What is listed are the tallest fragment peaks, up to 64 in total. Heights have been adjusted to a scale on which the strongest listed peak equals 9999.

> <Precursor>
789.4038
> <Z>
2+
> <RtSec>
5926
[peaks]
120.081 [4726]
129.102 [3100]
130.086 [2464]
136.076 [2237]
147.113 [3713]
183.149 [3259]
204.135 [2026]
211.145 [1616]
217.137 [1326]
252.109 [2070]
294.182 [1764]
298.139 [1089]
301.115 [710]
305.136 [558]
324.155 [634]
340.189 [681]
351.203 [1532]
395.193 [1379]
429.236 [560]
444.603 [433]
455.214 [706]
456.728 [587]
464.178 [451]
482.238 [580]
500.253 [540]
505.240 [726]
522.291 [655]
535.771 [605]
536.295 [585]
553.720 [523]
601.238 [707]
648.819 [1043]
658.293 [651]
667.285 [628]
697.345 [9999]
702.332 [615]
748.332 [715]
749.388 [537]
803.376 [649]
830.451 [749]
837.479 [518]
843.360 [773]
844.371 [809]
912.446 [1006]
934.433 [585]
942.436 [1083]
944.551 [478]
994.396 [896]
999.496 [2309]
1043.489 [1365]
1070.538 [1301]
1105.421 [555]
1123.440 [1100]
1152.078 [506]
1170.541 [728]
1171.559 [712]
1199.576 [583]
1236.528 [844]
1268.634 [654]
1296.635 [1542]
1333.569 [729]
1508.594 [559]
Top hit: IAPPEAPVTGYMFGK
Probability correct: 99%
Chemical formula: C74H112N16O20S; Monoisotopic mass: 1576.7960 Da; Share of listed intensity explained: 54%; Source protein: Poly [ADP-ribose] polymerase 1 (PARP1, P09874); Species: Homo sapiens; Order not shown by the fragments: I1-A2, P7-V8, G10-M12
Ions assigned:
- F immonium, 120.081
- y1-H2O, 129.102
- y1-NH3, 130.086
- Y immonium, 136.076
- y1, 147.113
- y2, 204.135
- PEA internal, 298.139
- PPE internal, 324.155
- y3, 351.203
- APPE internal, 395.193
- y9²⁺, 500.253
- y10²⁺, 535.771
- y12²⁺, 648.819
- y13²⁺, 697.345
- y6, 702.332
- y7, 803.376
- y9, 999.496
- y10, 1070.538
- y11, 1199.576
- y12, 1296.635

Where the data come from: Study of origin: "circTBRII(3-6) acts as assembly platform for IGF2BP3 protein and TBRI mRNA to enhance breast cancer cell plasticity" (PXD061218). Source organism: Homo sapiens. Conditions of this sample: strain: MDA-MB-231; material: cell lysate; extract: RNA pull-down with biotinylated antisense probe, on-bead tryptic digest. Enzyme: trypsin. Acquisition: HCD on Orbitrap Exploris 480.